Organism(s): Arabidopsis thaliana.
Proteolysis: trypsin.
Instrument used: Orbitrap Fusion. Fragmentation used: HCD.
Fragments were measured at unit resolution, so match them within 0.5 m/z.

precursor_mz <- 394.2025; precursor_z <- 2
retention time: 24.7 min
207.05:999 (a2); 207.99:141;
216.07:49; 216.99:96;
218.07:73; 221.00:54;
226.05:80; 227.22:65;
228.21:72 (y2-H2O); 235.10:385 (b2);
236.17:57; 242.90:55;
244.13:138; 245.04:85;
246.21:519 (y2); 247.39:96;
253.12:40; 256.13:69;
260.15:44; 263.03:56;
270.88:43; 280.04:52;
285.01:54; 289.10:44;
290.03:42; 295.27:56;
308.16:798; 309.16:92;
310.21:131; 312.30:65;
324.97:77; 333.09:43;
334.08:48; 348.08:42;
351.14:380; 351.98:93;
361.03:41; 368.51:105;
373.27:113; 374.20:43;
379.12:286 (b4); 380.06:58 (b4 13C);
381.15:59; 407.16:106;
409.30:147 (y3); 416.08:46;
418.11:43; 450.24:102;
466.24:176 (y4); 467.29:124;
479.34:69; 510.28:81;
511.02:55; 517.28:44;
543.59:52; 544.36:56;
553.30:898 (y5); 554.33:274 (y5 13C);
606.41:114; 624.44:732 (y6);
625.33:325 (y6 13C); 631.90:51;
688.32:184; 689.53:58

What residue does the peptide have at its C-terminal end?
That is lysine (K).

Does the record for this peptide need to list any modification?
None to report.

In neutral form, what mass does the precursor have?
A neutral mass of 786.390 Da follows from (m/z − 1.00728) × 2.

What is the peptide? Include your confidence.
YASGYVK
Est. probability: 0.99
Also possible: none found

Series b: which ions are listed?
b2 and b4.

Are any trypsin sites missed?
No missed sites.

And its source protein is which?
Beta-D-xylosidase 4 (BXL4, Q9FLG1), residues 199 to 205 (not unique: other genes encoding it, 3).